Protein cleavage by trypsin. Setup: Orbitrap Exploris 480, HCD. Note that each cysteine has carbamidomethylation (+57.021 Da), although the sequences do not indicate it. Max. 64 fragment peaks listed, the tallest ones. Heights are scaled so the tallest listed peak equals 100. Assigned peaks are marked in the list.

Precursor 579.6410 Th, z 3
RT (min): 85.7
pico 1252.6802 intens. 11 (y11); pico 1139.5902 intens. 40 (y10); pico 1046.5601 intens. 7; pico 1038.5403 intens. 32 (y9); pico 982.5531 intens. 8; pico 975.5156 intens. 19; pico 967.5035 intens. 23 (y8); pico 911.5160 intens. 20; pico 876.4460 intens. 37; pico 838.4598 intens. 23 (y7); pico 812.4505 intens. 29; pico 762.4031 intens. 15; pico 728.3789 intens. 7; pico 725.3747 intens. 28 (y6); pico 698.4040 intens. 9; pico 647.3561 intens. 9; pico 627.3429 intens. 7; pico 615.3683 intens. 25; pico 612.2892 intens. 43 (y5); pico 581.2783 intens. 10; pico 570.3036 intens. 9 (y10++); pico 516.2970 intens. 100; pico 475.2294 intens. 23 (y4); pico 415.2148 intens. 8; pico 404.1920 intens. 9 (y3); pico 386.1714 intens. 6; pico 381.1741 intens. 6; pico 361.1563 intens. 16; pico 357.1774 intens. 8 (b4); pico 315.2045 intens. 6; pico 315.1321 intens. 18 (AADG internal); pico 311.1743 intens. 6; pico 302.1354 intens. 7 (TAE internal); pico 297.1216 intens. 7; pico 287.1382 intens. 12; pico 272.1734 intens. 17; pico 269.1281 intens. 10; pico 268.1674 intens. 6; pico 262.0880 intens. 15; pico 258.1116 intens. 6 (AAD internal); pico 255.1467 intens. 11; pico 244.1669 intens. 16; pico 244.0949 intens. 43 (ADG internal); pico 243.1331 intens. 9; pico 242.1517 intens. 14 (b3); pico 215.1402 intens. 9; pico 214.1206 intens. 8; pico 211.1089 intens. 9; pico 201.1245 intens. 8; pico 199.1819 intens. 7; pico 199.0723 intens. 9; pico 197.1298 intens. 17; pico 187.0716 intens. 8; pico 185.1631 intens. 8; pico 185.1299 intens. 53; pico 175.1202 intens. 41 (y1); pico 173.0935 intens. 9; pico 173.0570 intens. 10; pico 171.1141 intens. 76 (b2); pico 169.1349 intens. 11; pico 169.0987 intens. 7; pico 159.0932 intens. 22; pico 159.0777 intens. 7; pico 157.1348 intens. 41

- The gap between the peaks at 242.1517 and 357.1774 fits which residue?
  The residue mass of aspartate (D) is 115.0269, which matches the gap of 115.0257.

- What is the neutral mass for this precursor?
  Evaluating 3 × (m/z − 1.00728) gives 1735.901 Da.

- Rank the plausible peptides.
  VAADGALTAELLHANDR
Match probability: 99%
Alternatives: nothing close

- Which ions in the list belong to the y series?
  y1, y3, y4, y5, y6, y7, y8, y9, y10 and y11.

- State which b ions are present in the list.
  b2, b3 and b4.

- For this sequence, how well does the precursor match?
  We calculate m/z 579.6357, so the error is +9.1 ppm.